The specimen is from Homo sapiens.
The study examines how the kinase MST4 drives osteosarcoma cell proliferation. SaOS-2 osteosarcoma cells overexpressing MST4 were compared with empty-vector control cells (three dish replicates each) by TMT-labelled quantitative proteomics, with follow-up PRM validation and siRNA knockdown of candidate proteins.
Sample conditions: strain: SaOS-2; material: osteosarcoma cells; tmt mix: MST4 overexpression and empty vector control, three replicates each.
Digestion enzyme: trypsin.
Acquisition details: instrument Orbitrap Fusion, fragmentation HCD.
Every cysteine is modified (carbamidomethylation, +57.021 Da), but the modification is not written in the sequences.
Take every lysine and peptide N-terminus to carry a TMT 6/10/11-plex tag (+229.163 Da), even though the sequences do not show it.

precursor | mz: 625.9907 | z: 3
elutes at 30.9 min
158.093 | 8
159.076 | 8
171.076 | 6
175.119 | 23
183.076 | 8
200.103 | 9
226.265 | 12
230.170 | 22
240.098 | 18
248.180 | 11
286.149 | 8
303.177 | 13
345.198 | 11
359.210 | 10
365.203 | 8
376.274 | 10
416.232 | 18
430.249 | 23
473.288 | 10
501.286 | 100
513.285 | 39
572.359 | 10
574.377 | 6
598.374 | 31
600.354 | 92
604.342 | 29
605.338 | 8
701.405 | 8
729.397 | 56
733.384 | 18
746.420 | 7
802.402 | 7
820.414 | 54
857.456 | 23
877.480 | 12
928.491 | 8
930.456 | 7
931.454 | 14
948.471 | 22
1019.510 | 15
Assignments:
ion	m/z
b3	501.286
b4	600.354
b5	729.397
y8	820.414
y6	604.342
y1	175.119
b2	430.249
b6	857.456
y9	948.471
tag ion	230.170
y7	733.384
y10	1019.510
y9-17	931.454
y3	303.177
a4	572.359
b1	359.210
a3	473.288
internal QA	200.103
y1-17	158.093
a5	701.405
b7	928.491
y3-17	286.149
y9-18	930.456
y8-18	802.402
Interpretation: EAAVEQAQSETSLGAR (confident, 99%)
PTMs: only the fixed ones
Formula: C74[13C]4H131N22[15N]O30
Theoretical neutral mass: 1874.9537 Da
Explained intensity: 73%
Species: Homo sapiens